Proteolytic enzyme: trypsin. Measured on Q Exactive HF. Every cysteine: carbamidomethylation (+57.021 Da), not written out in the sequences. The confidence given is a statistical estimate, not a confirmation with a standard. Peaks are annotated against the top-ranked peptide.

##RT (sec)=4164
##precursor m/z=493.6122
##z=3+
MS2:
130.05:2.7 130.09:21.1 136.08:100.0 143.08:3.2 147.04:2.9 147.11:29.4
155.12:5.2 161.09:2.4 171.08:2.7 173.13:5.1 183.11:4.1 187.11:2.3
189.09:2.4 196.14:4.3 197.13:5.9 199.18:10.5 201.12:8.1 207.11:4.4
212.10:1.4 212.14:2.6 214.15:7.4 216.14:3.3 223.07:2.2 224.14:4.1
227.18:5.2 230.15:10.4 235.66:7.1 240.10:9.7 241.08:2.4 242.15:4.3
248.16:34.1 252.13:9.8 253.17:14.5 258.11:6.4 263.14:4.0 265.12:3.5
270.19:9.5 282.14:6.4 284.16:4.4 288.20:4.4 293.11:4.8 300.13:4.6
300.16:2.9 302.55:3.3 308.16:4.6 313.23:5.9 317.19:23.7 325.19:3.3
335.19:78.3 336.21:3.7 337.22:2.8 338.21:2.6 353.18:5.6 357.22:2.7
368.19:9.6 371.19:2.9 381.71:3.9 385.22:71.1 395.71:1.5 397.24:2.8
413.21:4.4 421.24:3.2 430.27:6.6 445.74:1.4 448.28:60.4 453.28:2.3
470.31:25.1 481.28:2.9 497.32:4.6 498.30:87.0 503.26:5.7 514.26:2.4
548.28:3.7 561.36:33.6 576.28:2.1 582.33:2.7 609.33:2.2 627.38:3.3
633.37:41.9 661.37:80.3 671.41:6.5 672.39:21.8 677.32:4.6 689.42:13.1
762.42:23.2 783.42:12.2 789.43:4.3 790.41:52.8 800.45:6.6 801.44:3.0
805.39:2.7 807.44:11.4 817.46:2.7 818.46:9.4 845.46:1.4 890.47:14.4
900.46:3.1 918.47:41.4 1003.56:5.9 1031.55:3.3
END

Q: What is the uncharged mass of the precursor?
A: Neutral mass = 3 × (m/z − 1.00728) = 1477.815 Da.

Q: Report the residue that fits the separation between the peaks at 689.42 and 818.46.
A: Gap of 129.04 observed, consistent with residue mass 129.04 for glutamate (E).

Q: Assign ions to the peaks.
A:
136.08 Imm-Y
498.30 b4
661.37 b5
335.19 y3
385.22 b3
448.28 y4
790.41 b6
633.37 a5
918.47 b7
248.16 y2
561.36 y5
147.11 y1
470.31 a4
762.42 a6
672.39 y6-NH3
130.09 y1-NH3
253.17 b2-NH3
890.47 a7
689.42 y6
199.18 int. II-CO
230.15 y2-H2O
240.10 int. EQ-H2O
368.19 b3-NH3
270.19 b2
818.46 y7
201.12 int. IS
214.15 int. QI-CO
430.27 y4-H2O
800.45 y7-H2O
671.41 y6-H2O
258.11 int. EQ
1003.56 a8
353.18 int. EQI-H2O
227.18 int. II
173.13 int. IS-CO
293.11 int. YE
242.15 int. QI
183.11 int. IS-H2O
336.21 y6-H2O++
548.28 int. RDLY
265.12 int. YE-CO
1031.55 b8
900.46 b7-H2O
801.44 y7-NH3
371.19 int. EQI
481.28 b4-NH3
171.08 int. ST-H2O
357.22 a3
161.09 int. ST-CO
189.09 int. ST
395.71 b6++

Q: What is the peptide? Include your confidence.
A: IRDLYEQIISTK 0.99

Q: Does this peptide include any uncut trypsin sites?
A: Yes, 1; the enzyme did not cut after R2.